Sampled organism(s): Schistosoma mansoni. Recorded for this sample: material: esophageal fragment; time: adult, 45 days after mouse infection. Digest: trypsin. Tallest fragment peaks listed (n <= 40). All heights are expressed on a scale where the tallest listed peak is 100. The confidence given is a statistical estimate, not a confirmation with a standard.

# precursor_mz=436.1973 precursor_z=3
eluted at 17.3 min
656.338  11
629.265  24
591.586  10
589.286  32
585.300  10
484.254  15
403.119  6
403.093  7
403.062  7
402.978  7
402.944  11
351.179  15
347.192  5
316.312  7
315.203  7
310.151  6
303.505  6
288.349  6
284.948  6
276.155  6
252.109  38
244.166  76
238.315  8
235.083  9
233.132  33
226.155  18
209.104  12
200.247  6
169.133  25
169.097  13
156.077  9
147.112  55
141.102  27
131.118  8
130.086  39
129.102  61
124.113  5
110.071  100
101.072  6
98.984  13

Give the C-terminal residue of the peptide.
Lysine (K)

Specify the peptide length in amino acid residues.
Length: 11 residues.

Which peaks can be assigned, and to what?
[(147.112, "y1 +K"), (276.155, "y2 +E"), (347.192, "y3 +A"), (484.254, "y4 +H"), (585.300, "y5 +T"), (656.338, "y6 +A"), (129.102, "y1-18"), (130.086, "y1-17"), (233.132, "a2"), (310.151, "internal ATH"), (101.072, "imm Q"), (110.071, "imm H")]

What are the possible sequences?
M[+15.9949]LQDM[+15.9949]ATHAEK [very high]